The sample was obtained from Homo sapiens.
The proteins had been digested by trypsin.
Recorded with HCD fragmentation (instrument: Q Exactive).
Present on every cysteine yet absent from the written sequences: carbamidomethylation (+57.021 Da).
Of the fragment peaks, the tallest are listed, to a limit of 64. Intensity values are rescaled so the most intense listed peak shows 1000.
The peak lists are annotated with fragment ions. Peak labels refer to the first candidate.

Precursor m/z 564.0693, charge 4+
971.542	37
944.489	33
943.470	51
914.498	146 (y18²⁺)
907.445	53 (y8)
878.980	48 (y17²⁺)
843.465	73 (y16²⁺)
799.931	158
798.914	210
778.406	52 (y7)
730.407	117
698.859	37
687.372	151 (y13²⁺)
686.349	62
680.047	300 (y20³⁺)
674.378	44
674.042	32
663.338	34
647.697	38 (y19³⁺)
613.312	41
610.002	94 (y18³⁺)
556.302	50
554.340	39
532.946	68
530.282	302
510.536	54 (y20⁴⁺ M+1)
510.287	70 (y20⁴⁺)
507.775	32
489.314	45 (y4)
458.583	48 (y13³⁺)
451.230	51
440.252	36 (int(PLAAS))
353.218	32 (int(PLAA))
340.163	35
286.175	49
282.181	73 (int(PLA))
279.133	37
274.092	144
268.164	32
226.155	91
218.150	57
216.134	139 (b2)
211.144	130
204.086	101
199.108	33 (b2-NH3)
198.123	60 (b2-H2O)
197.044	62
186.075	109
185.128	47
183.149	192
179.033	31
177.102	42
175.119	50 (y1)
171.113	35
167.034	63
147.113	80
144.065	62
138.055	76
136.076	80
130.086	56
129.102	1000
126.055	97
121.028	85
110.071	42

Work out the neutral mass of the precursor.
First m/z − 1.00728, then × 4: 2252.248 Da.

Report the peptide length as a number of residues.
Peptide length = 22 residues.

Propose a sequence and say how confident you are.
SKPLAASPKPAGLKESSDKVSR (confident)